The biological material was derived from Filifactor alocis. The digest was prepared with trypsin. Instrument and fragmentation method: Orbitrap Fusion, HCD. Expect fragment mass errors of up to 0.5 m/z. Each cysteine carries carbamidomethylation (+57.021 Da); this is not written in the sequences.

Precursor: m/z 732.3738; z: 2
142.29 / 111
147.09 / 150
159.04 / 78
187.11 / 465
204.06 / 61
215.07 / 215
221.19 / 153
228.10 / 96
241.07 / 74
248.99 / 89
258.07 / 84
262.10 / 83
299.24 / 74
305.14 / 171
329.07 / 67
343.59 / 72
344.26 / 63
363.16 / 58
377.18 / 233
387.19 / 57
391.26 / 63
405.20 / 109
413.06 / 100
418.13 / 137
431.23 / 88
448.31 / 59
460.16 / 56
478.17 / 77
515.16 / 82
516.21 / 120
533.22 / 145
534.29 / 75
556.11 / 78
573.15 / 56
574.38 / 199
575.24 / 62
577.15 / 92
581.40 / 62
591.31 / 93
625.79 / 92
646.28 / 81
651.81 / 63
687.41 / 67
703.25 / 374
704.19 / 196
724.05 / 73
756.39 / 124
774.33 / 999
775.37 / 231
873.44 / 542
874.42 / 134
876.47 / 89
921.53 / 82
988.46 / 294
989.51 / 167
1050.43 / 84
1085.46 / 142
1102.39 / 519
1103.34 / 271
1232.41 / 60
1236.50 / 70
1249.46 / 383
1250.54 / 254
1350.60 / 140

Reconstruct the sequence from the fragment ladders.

The precursor at m/z 732.3738 with charge 2+ has a neutral mass of 1462.733 Da.

y series read C-terminus first; origin at water plus a proton (19.018):
y1 147.09: +128.07 = K/Q
y3 405.20: +258.11 = tentatively E + E
y4 533.22: +128.02 = K/Q
y5 646.28: +113.06 = L/I
y6 703.25: +56.97 = G
y7 774.33: +71.08 = A
y8 873.44: +99.11 = V
y9 988.46: +115.02 = D
y10 1102.39: +113.93 = N
y11 1249.46: +147.07 = F
y12 1350.60: +101.14 = T
Delta mass, final y ion to intact peptide (MH+): 113.14 = L/I

b series (read from the N-terminus; start 1.007, a proton):
b2 215.07: +214.06 = a gap consistent with D + V, or L/I + T
b? 591.31: +376.24 = a gap, left open

Reading, N- to C-terminus: LTFNDVAGL(K/Q){258.11}(K/Q) (unresolved stretches are given as masses). I and L are not distinguished.

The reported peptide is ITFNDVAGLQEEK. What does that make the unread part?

258.11 Da is EE, whose residues add up to 258.085.
Total: 1462.730 Da calculated, 1462.733 Da from the precursor.

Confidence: 99%
Identified fragments:
* 147.09 = y1
* 187.11 = a2
* 215.07 = b2
* 258.07 = y2-H2O
* 344.26 = b3-H2O
* 387.19 = y3-H2O
* 405.20 = y3
* 448.31 = a4
* 515.16 = y4-H2O
* 516.21 = y4-NH3
* 533.22 = y4
* 573.15 = b5-H2O
* 591.31 = b5
* 625.79 = y11 2+
* 646.28 = y5
* 703.25 = y6
* 704.19 = y6 M+1
* 756.39 = y7-H2O
* 774.33 = y7
* 775.37 = y7 M+1
* 873.44 = y8
* 874.42 = y8 M+1
* 988.46 = y9
* 989.51 = y9 M+1
* 1085.46 = y10-NH3
* 1102.39 = y10
* 1103.34 = y10 M+1
* 1249.46 = y11
* 1250.54 = y11 M+1
* 1350.60 = y12